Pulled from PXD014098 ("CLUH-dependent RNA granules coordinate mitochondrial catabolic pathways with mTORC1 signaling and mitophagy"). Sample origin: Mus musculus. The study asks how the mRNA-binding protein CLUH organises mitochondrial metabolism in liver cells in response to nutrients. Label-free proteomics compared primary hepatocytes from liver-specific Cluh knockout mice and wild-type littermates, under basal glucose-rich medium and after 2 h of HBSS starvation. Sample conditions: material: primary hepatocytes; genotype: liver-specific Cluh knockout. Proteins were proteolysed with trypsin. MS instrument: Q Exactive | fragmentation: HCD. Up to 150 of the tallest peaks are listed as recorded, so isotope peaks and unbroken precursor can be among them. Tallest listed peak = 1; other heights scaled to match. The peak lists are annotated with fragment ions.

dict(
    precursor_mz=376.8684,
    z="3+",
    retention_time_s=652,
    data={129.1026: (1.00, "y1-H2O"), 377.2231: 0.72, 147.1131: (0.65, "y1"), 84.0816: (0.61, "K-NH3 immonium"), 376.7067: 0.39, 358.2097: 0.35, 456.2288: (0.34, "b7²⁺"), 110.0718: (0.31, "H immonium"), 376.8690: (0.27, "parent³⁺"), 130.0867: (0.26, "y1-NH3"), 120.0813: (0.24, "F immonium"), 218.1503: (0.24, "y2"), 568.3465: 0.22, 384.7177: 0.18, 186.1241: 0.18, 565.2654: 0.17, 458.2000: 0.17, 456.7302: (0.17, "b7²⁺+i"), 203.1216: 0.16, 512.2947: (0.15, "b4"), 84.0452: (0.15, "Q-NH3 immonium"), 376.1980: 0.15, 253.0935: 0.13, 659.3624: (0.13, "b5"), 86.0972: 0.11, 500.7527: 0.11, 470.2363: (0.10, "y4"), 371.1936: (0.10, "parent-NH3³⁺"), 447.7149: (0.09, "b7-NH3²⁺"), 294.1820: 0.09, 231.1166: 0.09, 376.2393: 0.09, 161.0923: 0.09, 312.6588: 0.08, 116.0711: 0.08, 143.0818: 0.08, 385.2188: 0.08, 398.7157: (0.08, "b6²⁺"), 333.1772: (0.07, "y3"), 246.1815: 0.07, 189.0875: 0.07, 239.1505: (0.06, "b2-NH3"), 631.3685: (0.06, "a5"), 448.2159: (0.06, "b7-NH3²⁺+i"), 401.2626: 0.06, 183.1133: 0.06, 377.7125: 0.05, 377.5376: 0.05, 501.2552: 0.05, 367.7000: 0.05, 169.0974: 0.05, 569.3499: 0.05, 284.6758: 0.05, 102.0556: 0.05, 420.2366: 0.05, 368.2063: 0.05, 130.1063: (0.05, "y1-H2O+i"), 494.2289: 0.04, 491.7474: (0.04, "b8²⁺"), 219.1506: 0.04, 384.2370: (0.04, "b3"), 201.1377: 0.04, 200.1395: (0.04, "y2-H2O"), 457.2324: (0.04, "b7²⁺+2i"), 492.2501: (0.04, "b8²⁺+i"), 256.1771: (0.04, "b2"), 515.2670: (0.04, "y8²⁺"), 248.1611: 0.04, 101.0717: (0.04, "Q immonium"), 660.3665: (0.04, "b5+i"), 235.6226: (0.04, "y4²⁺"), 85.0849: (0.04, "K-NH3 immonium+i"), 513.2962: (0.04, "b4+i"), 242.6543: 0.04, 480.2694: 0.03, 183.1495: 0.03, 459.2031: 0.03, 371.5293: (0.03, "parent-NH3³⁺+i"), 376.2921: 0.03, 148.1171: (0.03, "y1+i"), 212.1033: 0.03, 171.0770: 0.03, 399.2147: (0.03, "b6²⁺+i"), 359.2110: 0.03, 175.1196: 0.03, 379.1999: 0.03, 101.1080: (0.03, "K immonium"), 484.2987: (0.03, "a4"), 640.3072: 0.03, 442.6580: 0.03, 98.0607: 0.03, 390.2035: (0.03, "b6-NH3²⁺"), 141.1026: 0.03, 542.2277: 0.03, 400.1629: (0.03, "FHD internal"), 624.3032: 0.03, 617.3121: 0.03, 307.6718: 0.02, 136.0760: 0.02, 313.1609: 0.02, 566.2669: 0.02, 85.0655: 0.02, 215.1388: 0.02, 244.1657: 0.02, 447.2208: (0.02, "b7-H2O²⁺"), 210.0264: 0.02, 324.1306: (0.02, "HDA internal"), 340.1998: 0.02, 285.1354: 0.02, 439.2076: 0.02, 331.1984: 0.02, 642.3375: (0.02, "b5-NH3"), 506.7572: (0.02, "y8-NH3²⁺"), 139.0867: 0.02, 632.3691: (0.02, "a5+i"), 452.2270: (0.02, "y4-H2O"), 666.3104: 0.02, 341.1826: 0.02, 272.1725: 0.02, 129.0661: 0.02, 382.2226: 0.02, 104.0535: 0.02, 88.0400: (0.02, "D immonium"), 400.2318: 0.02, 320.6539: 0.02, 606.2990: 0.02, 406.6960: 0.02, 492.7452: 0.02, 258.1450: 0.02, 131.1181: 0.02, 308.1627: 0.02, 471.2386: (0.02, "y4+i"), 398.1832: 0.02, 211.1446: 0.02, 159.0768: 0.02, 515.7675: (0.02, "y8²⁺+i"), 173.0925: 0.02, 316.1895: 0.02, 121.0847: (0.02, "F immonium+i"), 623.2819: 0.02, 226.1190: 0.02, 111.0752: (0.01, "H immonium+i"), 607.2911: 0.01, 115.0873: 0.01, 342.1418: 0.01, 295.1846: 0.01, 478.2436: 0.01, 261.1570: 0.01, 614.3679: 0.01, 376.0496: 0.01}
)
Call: VRQQFHDAK, 99%
Formula: C49H77N17O14
Theoretical neutral mass: 1127.5836 Da
Mass error: -0.2 ppm
Intensity explained: 51%
Cleavages seen: 8 of 8
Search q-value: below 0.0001
Species: Mus musculus
Measured neutral mass: 1127.583 Da